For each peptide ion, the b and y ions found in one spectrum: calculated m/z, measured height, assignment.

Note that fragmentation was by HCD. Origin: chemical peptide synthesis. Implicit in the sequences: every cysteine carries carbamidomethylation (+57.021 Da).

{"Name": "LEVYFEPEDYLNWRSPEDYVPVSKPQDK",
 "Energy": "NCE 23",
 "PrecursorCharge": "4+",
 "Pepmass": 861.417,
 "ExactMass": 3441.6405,
 "peakList": {"147.113": [5, "y1"],"243.134": [81, "b2"],"342.202": [47, "b3"],"449.753": [37, "y8++"],"487.251": [6, "y4"],"499.287": [3, "y9++"],"505.266": [12, "b4"],"652.334": [12, "b5"],"702.378": [5, "y6"],"774.390": [7, "y19+++"],"781.377": [19, "b6"],"888.098": [100, "y22+++"],"898.499": [63, "y8"],"931.112": [32, "y23+++"],"980.135": [43, "y24+++"],"1034.489": [43, "y25+++"],"1067.512": [16, "y26+++"],"1079.550": [6, "y18++"],"1331.643": [12, "y22++"]}}

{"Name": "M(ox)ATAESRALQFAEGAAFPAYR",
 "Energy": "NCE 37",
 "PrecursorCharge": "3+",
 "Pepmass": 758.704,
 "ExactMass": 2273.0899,
 "peakList": {"175.119": [39, "y1"],"219.080": [60, "b2"],"253.640": [6, "y4++"],"320.127": [8, "b3"],"338.182": [4, "y2"],"409.219": [5, "y3"],"417.692": [6, "b8++"],"506.272": [72, "y4"],"538.264": [14, "b10++"],"611.798": [5, "b11++"],"653.341": [45, "y5"],"724.378": [47, "y6"],"756.386": [12, "y14++"],"763.340": [4, "b7"],"795.415": [26, "y7"],"834.377": [9, "b8"],"852.436": [100, "y8"],"877.952": [22, "y16++"],"942.474": [11, "y17++"],"947.461": [18, "b9"],"977.992": [28, "y18++"],"981.479": [55, "y9"],"1028.516": [41, "y19++"],"1052.516": [35, "y10"],"1064.035": [10, "y20++"],"1075.520": [25, "b10"],"1199.584": [20, "y11"],"1222.589": [5, "b11"],"1327.643": [4, "y12"],"1440.727": [5, "y13"],"1511.764": [4, "y14"]}}

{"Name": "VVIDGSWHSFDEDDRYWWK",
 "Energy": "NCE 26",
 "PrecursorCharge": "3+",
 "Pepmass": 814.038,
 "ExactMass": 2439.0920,
 "peakList": {"147.113": [12, "y1"],"199.144": [23, "b2"],"419.722": [3, "y5++"],"427.255": [5, "b4"],"477.235": [7, "y6++"],"484.277": [3, "b5"],"599.270": [4, "y8++"],"773.833": [5, "y11++"],"842.363": [9, "y12++"],"935.403": [9, "y13++"],"953.463": [6, "y6"],"978.919": [4, "y14++"],"1007.429": [28, "y15++"],"1054.461": [3, "b17++"],"1064.943": [46, "y16++"],"1121.485": [100, "y17++"],"1171.019": [5, "y18++"]}}

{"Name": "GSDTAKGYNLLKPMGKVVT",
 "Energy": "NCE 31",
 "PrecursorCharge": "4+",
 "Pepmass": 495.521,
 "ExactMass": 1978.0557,
 "peakList": {"120.066": [41, "y1"],"145.061": [56, "b2"],"219.134": [29, "y2"],"260.088": [6, "b3"],"361.135": [6, "b4"],"366.210": [50, "y7++"],"430.257": [16, "y8++"],"486.799": [11, "y9++"],"503.319": [11, "y5"],"516.637": [14, "y14+++"],"540.316": [29, "y15+++"],"543.341": [14, "y10++"],"573.999": [47, "y16+++"],"600.363": [11, "y11++"],"612.341": [100, "y17+++"],"634.359": [9, "y6"],"710.405": [16, "y13++"],"731.412": [84, "y7"],"774.453": [7, "y14++"],"809.971": [9, "y15++"],"859.507": [15, "y8"],"860.495": [6, "y16++"],"894.395": [7, "b9"]}}

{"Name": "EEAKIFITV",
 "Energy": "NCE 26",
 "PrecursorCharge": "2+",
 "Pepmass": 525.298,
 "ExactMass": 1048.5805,
 "peakList": {"118.086": [33, "y1"],"219.134": [100, "y2"],"259.092": [7, "b2"],"330.130": [2, "b3"],"332.218": [4, "y3"],"416.234": [1, "b7++"],"466.758": [4, "b8++"],"479.286": [2, "y4"],"571.309": [6, "b5"],"592.370": [1, "y5"],"718.377": [12, "b6"],"720.465": [4, "y6"],"791.503": [14, "y7"],"831.461": [28, "b7"],"920.545": [1, "y8"],"932.509": [13, "b8"]}}

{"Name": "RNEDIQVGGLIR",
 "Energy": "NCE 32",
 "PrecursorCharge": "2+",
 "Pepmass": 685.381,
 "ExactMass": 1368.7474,
 "peakList": {"175.119": [58, "y1"],"271.151": [3, "b2"],"288.203": [3, "y2"],"378.685": [3, "b6++"],"400.194": [14, "b3"],"401.287": [1, "y3"],"428.220": [4, "b7++"],"456.730": [5, "b8++"],"458.309": [2, "y4"],"485.241": [7, "b9++"],"515.221": [100, "b4"],"515.330": [9, "y5"],"541.783": [1, "b10++"],"614.398": [8, "y6"],"628.305": [8, "b5"],"742.457": [13, "y7"],"756.363": [16, "b6"],"855.541": [85, "y8"],"912.453": [5, "b8"],"969.475": [23, "b9"],"970.568": [17, "y9"],"1082.559": [25, "b10"],"1099.611": [9, "y10"],"1195.643": [18, "b11"],"1213.654": [24, "y11"]}}

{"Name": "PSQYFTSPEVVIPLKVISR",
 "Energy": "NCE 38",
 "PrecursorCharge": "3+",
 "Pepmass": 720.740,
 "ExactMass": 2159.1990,
 "peakList": {"175.119": [7, "y1"],"185.092": [5, "b2"],"262.151": [2, "y2"],"301.703": [1, "y5++"],"313.151": [12, "b3"],"375.235": [4, "y3"],"406.771": [14, "y7++"],"463.313": [2, "y8++"],"474.303": [8, "y4"],"476.214": [7, "b4"],"562.382": [2, "y10++"],"602.398": [13, "y5"],"623.282": [4, "b5"],"675.429": [5, "y12++"],"715.482": [7, "y6"],"718.945": [2, "y13++"],"724.330": [4, "b6"],"769.469": [1, "y14++"],"811.362": [6, "b7"],"812.535": [100, "y7"],"925.619": [21, "y8"],"1024.688": [19, "y9"],"1037.457": [10, "b9"],"1123.756": [6, "y10"],"1136.526": [4, "b10"],"1235.594": [1, "b11"],"1252.799": [3, "y11"],"1349.851": [11, "y12"],"1436.884": [3, "y13"],"1537.931": [2, "y14"],"1685.000": [1, "y15"]}}